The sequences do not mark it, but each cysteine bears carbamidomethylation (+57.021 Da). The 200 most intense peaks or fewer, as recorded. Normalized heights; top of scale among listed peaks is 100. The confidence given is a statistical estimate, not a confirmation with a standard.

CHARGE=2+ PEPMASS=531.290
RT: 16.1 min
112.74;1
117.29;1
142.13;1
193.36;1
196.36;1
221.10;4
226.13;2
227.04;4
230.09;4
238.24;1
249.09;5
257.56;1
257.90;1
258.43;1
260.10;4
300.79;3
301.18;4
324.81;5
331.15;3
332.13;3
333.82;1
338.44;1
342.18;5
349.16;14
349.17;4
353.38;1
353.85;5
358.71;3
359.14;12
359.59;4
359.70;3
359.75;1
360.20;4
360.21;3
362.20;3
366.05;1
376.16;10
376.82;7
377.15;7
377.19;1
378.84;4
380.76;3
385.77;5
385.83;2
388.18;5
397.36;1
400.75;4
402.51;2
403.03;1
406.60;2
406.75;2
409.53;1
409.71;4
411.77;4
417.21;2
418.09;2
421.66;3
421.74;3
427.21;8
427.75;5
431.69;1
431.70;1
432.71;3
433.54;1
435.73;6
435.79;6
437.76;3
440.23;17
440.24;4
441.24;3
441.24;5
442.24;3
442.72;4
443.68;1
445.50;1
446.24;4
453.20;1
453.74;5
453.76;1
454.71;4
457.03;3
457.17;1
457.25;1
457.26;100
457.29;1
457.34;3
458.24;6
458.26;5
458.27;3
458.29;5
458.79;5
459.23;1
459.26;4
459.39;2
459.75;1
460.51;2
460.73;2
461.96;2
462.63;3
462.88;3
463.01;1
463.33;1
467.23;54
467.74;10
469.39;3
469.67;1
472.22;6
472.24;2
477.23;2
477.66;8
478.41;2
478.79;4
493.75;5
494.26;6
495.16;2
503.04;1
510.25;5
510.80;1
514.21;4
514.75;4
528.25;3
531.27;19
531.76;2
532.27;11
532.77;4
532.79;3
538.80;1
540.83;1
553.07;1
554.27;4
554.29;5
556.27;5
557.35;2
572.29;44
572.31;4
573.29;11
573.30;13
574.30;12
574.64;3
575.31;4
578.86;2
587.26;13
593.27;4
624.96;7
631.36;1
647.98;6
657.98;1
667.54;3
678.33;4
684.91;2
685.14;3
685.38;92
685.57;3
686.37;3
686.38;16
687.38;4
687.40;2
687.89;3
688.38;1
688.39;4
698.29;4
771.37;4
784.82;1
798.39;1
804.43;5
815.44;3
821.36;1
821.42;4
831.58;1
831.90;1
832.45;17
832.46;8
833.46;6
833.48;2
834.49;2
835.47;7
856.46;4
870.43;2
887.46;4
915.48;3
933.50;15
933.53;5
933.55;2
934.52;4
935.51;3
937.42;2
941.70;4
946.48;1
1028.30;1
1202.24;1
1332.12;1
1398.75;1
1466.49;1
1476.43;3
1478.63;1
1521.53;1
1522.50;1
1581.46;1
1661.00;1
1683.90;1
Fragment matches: 360.21 is y3 | 457.26 is y4 | 572.29 is y5 | 685.38 is y6 | 832.45 is y7 | 933.50 is y8 | 467.23 is y8(2+) | 230.09 is b3 | 887.46 is b9 | 342.18 is y3-18 | 440.23 is y4-17 | 554.29 is y5-18 | 815.44 is y7-17 | 915.48 is y8-18 | 359.14 is b4-18 | 472.22 is b5-18 | 587.26 is b6-18 | 870.43 is b9-17 | 349.16 is a4
Plausible peptides:
1) GATFLDPKGR - 0.99
Modifications: none; Chemical formula: C47H76N14O14; Intensity explained: 42%; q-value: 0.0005; Protein: Oxygen-evolving enhancer protein 1, chloroplastic (PSBO, P46483); Precursor neutral mass: 1060.565 Da; Order not shown by the fragments: G1-A2, K8-G9

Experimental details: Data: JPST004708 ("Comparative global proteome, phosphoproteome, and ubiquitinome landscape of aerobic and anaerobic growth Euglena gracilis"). The biological source of the sample is Euglena gracilis. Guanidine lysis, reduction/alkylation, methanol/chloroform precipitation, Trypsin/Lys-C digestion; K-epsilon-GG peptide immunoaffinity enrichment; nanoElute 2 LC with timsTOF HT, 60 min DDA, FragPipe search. Proteins were subjected to digestion with trypsin. The fragment scans are low resolution (about ±0.5 m/z).